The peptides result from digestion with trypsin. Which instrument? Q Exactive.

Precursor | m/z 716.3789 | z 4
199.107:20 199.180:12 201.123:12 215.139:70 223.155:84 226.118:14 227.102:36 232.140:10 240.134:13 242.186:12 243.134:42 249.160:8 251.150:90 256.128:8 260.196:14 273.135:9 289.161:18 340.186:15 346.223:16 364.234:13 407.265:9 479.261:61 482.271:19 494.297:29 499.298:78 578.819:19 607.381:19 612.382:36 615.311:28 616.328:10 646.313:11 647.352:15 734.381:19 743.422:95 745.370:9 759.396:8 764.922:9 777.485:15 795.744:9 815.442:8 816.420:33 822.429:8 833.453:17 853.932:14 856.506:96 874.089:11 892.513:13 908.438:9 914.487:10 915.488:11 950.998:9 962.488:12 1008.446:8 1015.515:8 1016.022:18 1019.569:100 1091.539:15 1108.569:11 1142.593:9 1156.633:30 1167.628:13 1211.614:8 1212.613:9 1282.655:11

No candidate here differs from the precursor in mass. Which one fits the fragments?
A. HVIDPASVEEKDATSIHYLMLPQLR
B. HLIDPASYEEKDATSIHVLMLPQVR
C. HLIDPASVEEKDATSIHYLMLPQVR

Choose C, HLIDPASVEEKDATSIHYLMLPQVR. Match counts for b and y ions: 1 for A, 11 for B and 23 for C.

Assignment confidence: 99%
Ion assignments: y8 (1019.57); y7 (856.51); y6 (743.42); b2 (251.15); a2 (223.16); y4 (499.30); b4 (479.26); y5 (612.38); y9 (1156.63); b17 3+ (615.31); b7 (734.38); y9 2+ (578.82); y4-NH3 (482.27); y17 2+ isotope (1016.02); b8 (833.45); b3-H2O (346.22); b6 (647.35); b10 (1091.54); b16 2+ (853.93); internal-PQ (226.12); b3 (364.23); b4 2+ (240.13); internal-SI (201.12); b9 (962.49); y19 2+ (1108.57); y16 2+ (951.00); b14-NH3 2+ (745.37); y13 2+ (764.92); b8-H2O (815.44); internal-PAS (256.13); y14 2+ (822.43); y17 2+ (1015.52)
Likely co-fragmented peptide: RPFTQNLGLDSVGIELDNR, 3+, precursor 715.37. Ions: y2 (289.16); y5 (646.31); y6 (759.40); y7 (816.42); b8 (914.49); y8 (915.49); b10 (1142.59)